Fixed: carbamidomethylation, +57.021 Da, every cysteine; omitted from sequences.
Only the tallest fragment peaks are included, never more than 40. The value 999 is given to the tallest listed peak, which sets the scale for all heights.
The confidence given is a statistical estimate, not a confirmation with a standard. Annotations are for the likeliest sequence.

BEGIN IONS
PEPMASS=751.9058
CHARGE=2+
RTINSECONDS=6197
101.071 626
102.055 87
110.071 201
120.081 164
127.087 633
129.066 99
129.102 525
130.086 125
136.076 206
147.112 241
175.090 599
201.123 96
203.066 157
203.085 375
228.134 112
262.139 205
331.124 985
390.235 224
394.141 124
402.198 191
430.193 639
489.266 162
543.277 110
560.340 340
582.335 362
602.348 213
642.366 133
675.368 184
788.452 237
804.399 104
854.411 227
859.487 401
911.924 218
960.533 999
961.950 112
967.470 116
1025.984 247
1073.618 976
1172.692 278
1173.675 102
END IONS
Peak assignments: y1 +K at 147.112, y2 +D at 262.139, y3 +K at 390.235, y5 +GI at 560.340, y6 +N(deam) at 675.368, y7 +I at 788.452, y8 +A at 859.487, y9 +T at 960.533, y10 +I at 1073.618, y11 +V at 1172.692, b2 +SD at 203.066, b3 +Q at 331.124, b4 +V at 430.193, b5 +I at 543.277, y1-H2O at 129.102, y1-NH3 at 130.086, y12-NH3^2 at 642.366, a4 at 402.198, internal-QV at 228.134, immonium Q at 101.071
Top hit: SDQVITAIN(deam)GIKDK
Reliability: 0.99
Mods: deamidation on N9
Chemical formula: C64H111N17O24
Calculated monoisotopic mass: 1501.7988 Da
Mass error: -1.2 ppm
Matched intensity: 63%
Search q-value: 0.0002
Order not fixed by the main ion series: S1-D2, G10-I11

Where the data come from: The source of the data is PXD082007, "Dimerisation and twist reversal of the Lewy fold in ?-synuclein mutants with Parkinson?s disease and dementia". Species: Homo sapiens. Proteins were digested with trypsin. Precursor fragmentation: HCD.